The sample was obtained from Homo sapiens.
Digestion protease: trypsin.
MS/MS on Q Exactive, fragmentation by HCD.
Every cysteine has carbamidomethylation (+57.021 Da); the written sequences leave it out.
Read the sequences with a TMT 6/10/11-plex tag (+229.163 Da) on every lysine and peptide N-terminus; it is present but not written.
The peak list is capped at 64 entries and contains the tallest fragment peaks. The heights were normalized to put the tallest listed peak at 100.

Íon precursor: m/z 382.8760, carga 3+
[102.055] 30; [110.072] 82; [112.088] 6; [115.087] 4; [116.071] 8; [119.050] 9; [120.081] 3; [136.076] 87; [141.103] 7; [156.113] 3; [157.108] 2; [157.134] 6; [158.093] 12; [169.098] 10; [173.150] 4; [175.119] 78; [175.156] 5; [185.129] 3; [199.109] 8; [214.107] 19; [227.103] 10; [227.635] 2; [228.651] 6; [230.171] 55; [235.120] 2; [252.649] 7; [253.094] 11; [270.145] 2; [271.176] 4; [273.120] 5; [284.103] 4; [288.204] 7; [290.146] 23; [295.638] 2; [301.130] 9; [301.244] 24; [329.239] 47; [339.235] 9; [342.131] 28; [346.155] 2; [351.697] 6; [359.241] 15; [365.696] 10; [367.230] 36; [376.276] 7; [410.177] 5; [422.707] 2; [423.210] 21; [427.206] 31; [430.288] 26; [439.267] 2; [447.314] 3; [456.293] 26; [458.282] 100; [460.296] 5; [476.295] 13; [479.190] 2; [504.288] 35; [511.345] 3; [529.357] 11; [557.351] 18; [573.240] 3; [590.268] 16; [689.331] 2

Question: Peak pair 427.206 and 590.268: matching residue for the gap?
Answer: The residue matching the gap of 163.062 is tyrosine (Y), residue mass 163.063.

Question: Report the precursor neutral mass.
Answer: 1145.606 Da = 3 × (m/z − 1.00728).

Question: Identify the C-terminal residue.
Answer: It is arginine (R).

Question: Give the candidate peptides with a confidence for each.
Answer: VEVYHDR (prob. 99%)

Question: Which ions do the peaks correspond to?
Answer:
y1 +R 175.12
y2 +D 290.15
y3 +H 427.21
y3^2 214.11
y4 +Y 590.27
y4^2 295.64
b1 +V 329.24
b2 +E 458.28
b3 +V 557.35
y1-H2O 157.11
y1-NH3 158.09
y2-NH3 273.12
y3-NH3 410.18
y4-NH3 573.24
a1 301.24
a2 430.29
a3 529.36
HD internal 253.09
YH internal 301.13
immonium E 102.06
immonium H 110.07
immonium R-NH3 112.09
immonium Y 136.08
tag ion 230.17

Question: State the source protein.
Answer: Scavenger receptor class A member 5 (SCARA5, Q6ZMJ2), residues 406 to 412.